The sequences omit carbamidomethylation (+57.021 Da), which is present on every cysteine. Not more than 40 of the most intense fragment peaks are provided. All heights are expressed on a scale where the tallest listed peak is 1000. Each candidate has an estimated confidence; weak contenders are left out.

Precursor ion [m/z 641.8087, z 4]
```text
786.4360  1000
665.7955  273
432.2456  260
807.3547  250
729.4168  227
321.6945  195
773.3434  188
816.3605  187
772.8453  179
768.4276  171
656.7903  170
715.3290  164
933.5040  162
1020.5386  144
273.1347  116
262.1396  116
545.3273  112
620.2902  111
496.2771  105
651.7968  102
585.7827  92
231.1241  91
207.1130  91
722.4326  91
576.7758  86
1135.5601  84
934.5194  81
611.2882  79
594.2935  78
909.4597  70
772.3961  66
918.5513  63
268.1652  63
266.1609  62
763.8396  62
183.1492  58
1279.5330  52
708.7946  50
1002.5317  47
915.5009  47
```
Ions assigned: 262.1396: y2 +DK, 432.2456: y4 +GL, 545.3273: y5 +L, 321.6945: y6²⁺ +P, 729.4168: y7 +S, 786.4360: y8 +G, 933.5040: y9 +F, 1020.5386: y10 +S, 1135.5601: y11 +D, 266.1609: b2 +KH, 772.3961: b6, 909.4597: b7 +H, 585.7827: b10²⁺ +SSS, 665.7955: b11²⁺ +C, 715.3290: b12²⁺ +V, 772.8453: b13²⁺ +D, 816.3605: b14²⁺ +S, 768.4276: y8-H2O, 915.5009: y9-H2O, 1002.5317: y10-H2O, 576.7758: b10-H2O²⁺, 656.7903: b11-H2O²⁺, 763.8396: b13-H2O²⁺, 807.3547: b14-H2O²⁺, 268.1652: internal-PLG, 496.2771: internal-PLGLD, 773.3434: b13²⁺ iso1
Suggested sequence: KHTEYLHSSSCVDSFGSPLGLDK (confidence 99%)
Modified residues: only the fixed ones
Calculated monoisotopic mass: 2563.2013 Da
Precursor mass error: +1.7 ppm
Matched intensity: 81%
Organism: Homo sapiens
Stretches of unproven order: K1-H2, T3-L6, G20-L21, D22-K23

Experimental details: organism=Homo sapiens. Recorded for this sample: strain: U2OS; treatment: hydroxyurea; time: 2 h; extract: His10-SUMO-2 conjugate purification (denaturing). Cleaved with trypsin. Peptide fragmentation: HCD.